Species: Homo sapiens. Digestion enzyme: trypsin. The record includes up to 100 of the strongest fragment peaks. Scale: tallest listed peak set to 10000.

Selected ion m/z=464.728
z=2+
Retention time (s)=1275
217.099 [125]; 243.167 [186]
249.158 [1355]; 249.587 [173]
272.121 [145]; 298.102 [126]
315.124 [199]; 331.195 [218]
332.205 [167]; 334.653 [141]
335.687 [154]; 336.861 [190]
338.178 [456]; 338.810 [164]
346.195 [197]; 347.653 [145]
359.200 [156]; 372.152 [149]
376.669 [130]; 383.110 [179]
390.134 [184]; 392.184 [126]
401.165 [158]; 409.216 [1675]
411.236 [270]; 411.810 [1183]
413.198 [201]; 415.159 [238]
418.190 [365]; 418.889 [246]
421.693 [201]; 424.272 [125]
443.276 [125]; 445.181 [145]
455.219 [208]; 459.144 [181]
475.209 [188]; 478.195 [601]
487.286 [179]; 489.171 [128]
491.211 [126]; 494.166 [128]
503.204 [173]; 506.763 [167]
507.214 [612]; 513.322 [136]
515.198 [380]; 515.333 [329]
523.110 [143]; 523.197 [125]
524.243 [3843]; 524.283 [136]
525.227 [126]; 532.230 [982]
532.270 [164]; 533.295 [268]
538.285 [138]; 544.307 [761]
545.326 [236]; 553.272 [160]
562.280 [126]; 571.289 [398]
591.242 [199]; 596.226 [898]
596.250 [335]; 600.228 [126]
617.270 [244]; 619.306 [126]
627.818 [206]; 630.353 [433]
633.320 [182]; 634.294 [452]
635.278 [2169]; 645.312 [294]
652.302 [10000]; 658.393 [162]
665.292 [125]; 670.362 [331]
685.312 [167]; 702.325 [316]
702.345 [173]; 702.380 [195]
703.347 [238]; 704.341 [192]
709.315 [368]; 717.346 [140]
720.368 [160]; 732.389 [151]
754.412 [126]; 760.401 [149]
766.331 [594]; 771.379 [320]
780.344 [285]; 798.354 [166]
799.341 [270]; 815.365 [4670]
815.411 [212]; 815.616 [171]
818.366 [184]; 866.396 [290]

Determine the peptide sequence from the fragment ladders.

The precursor is at m/z 464.728, its charge is 2+, and its neutral mass is 927.441 Da.

Beginning at water plus a proton (19.018), read the y ions from the C-terminus:
y2 338.178: +319.160 = perhaps R + Y (order unknown)
y3 409.216: +71.038 = A
y4 524.243: +115.027 = D
y5 652.302: +128.059 = Q
y6 815.365: +163.063 = Y
Mass difference, last y ion to MH+: 113.08 = L/I

So far the sequence reads LYQDA<319.160>, with masses in place of the unread parts. Each L may be isoleucine.

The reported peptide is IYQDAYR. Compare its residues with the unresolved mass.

The gap of 319.160 is YR, calculated 319.164.
Whole peptide: calculated 927.445 Da, measured 927.441.

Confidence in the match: near certain
Assigned peaks: 652.302: y5; 815.365: y6; 524.243: y4; 635.278: y5-17; 409.216: y3; 249.158: a2; 507.214: y4-17; 338.178: y2; 634.294: y5-18; 503.204: b4-17